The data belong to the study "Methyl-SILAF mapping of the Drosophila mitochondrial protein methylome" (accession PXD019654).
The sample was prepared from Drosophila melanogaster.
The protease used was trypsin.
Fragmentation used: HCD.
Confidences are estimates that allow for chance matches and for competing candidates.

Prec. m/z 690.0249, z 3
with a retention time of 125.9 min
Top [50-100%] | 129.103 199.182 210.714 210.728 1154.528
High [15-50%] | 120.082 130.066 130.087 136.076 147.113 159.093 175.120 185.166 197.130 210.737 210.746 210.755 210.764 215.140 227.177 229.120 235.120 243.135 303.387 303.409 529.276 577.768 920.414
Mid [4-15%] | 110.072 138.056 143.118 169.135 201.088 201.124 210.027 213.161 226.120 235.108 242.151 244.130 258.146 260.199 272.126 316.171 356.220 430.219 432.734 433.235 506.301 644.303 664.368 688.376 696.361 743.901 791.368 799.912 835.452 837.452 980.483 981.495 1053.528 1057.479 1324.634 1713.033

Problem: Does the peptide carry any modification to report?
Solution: Yes. Reportable: deamidation on N14.

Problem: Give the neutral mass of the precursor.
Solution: 2067.053 Da, which is the difference m/z − 1.00728 multiplied by 3.

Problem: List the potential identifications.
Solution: ILEAAVFGIPHEFN(+0.98)GEAPR
P(correct): 99%

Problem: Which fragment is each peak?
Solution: 110.07 = immonium H, 120.08 = immonium F, 175.12 = y1, 199.18 = a2, 227.18 = b2, 242.15 = int(AAV), 272.13 = int(EAA), 356.22 = b3, 529.28 = y5, 577.77 = y10++, 644.30 = y6, 791.37 = y7, 920.41 = y8, 1057.48 = y9, 1154.53 = y10, 1324.63 = y12

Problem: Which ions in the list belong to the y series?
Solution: y1, y5, y6, y7, y8, y9, y10 and y12.

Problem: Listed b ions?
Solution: b2 and b3.

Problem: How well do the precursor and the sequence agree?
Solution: Since the calculated m/z is 690.0215, the error works out to +5.0 ppm.

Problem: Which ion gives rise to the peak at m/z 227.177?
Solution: m/z 227.177 is due to b2, that is, the first 2 residues (IL), charge 1+.